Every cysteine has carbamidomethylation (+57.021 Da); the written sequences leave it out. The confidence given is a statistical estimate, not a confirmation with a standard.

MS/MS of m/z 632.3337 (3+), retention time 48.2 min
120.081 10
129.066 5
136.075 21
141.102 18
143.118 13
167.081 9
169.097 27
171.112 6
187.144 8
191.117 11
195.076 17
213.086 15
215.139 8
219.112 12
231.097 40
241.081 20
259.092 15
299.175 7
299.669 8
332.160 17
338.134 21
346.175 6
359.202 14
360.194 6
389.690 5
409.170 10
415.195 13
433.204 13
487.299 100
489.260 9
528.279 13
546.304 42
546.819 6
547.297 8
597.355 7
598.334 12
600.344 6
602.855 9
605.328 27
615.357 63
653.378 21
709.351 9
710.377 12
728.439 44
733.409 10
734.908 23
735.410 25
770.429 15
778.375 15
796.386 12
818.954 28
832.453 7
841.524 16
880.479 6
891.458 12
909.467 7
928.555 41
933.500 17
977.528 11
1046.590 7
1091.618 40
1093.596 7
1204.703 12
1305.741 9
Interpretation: Q[Deamidated]EPAYTLYSLIQPSRK
Assignment confidence: 0.99
Modified residues: deamidation on Q1
Formula: C86H135N21O27
Calculated monoisotopic mass: 1893.9836 Da
Share of listed intensity explained: 68%
Bond coverage: 11 of 15
Protein match: Natural killer cell receptor 2B4 (CD244, Q9BZW8)
Location: 310-325
Organism: Homo sapiens
Annotation:
  487.299 y4
  615.357 y5
  728.439 y6
  841.524 y7
  928.555 y8
  1091.618 y9
  1204.703 y10
  602.855 y10^2
  1305.741 y11
  653.378 y11^2
  734.908 y12^2
  770.429 y13^2
  818.954 y14^2
  546.304 y14^3
  259.092 b2
  598.334 y5-NH3
  299.175 y5-H2O^2
  299.669 y5-NH3^2
  241.081 b2-H2O
  338.134 b3-H2O
  409.170 b4-H2O
  231.097 a2
  141.102 int(PA-CO)
  169.097 int(PA)
  187.144 int(TL-CO)
  215.139 int(TL)
  332.160 int(PAY)
  433.204 int(PAYT)
  709.351 int(PAYTLY)
  136.075 imm. Y
  735.410 y12^2 M+1

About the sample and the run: The sample was sourced from Homo sapiens. Precursors were fragmented using HCD.